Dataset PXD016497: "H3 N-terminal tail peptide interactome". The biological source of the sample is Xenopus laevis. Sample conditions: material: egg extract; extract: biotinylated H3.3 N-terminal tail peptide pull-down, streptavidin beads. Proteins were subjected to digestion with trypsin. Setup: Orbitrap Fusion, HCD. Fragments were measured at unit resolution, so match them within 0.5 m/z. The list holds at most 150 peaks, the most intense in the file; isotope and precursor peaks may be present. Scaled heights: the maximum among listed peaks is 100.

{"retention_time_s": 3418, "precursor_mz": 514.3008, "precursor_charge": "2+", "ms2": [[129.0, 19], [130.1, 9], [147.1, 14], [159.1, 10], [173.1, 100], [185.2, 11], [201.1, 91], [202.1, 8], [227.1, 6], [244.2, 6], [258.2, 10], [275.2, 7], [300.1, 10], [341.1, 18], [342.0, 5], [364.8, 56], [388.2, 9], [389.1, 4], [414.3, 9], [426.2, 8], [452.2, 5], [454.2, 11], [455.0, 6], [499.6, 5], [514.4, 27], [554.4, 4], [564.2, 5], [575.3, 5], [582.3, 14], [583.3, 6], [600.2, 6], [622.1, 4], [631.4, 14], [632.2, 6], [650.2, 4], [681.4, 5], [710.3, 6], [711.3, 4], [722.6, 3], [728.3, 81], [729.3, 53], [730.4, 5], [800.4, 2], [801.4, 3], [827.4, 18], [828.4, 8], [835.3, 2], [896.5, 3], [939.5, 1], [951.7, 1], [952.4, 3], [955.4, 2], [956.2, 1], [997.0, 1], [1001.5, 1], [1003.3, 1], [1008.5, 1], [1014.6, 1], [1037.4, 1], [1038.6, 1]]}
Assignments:
| m/z | ion |
|---|---|
| 129.0 | y1-H2O |
| 147.1 | y1 |
| 159.1 | imm(W) |
| 173.1 | a2 |
| 201.1 | b2 |
| 258.2 | y2-NH3 |
| 275.2 | y2 |
| 300.1 | b3 |
| 364.8 | y6²⁺ |
| 388.2 | y3 |
| 414.3 | y7²⁺ |
| 426.2 | a5 |
| 454.2 | b5 |
| 631.4 | y5 |
| 632.2 | y5 isotope |
| 710.3 | y6-H2O |
| 728.3 | y6 |
| 827.4 | y7 |
| 828.4 | y7 isotope |
Putative peptide: SIVPGWLQK
Estimated confidence: secure, 99%
Elemental formula: C49H78N12O12
Mass error: +0.8 ppm
Bonds covered: 7 of 8
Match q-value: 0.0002